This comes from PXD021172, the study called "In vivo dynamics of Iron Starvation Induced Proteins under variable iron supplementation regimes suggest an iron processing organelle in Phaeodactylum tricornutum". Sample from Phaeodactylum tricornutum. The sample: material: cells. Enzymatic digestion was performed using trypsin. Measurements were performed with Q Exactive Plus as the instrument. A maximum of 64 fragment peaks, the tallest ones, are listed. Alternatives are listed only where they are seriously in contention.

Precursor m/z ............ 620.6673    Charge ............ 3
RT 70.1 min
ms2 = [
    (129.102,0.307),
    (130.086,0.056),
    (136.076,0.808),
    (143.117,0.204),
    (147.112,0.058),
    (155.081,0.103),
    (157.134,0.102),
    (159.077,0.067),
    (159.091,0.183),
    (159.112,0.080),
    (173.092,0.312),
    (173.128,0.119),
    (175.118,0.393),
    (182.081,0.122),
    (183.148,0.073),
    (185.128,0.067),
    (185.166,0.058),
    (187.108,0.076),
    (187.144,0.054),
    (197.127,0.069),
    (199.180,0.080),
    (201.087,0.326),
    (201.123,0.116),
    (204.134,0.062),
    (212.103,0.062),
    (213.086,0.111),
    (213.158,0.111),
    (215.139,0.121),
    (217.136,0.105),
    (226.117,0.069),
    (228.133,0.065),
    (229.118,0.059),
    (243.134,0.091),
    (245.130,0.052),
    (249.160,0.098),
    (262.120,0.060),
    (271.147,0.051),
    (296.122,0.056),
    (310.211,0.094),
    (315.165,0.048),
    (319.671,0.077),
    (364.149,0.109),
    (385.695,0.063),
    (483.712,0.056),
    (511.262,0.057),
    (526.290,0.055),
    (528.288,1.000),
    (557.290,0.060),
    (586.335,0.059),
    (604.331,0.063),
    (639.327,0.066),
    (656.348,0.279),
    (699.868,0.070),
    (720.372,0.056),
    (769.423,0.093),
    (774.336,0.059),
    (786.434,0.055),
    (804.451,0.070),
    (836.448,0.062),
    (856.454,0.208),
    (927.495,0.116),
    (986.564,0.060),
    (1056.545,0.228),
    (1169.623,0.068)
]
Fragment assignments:
mz,ion
175.118,y1
528.288,y4
656.348,y5
769.423,y6
856.454,y7
927.495,y8
1056.545,y9
1169.623,y10
201.087,b2
364.149,b3
804.451,b7
511.262,y4-NH3
639.327,y5-NH3
786.434,b7-H2O
173.092,a2
159.077,internal AS
173.128,internal SL-CO
187.144,internal LT-CO
197.127,internal LT-H2O
201.123,internal SL
215.139,internal LT
226.117,internal QP
243.134,internal LE
136.076,immonium Y
Candidates, best first:
1. AEYLTLLEASLQPQQR (prob. 99%)
Modified residues: none | Elemental formula: C82H134N22O27 | Organism: Phaeodactylum tricornutum | Measured neutral mass: 1858.980 Da | Residues whose order the peaks leave open: A1-E2, L4-L6, P13-Q15